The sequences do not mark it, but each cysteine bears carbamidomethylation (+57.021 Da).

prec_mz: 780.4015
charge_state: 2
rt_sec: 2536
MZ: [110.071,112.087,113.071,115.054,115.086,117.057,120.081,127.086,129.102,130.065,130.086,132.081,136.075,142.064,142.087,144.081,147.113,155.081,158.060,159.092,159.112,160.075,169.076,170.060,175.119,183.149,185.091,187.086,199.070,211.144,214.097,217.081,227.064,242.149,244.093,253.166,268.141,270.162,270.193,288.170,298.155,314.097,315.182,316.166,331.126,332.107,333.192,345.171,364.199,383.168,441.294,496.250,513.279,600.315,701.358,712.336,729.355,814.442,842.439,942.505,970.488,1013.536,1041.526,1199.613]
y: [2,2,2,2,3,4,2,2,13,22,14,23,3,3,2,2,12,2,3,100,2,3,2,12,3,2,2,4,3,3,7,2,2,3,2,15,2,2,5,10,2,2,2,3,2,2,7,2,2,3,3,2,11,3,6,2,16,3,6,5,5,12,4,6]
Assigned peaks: 159.092 = imm(W), 729.355 = b6, 253.166 = b2-NH3, 130.086 = y1-NH3, 129.102 = y1-H2O, 147.113 = y1, 1013.536 = a9, 513.279 = b4, 333.192 = y2, 701.358 = a6, 842.439 = b7, 970.488 = b8, 270.193 = b2, 942.505 = a8, 1041.526 = b9, 316.166 = y2-NH3, 814.442 = a7, 242.149 = internal-LQ, 199.070 = internal-SE-H2O, 600.315 = b5, 712.336 = b6-NH3, 314.097 = internal-DSE-H2O, 496.250 = b4-NH3, 112.087 = imm(R-NH3), 315.182 = y2-H2O, 332.107 = internal-DSE, 331.126 = internal-QDS, 244.093 = internal-QD, 217.081 = internal-SE
Proposed sequence: LRQDSELQAWWK 0.99
Modified residues: none
Theoretical neutral mass: 1558.7892 Da
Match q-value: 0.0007
Order not fixed by the main ion series: L1-R2, Q3-D4

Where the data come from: Enzyme: trypsin. Ion dissociation was performed by HCD.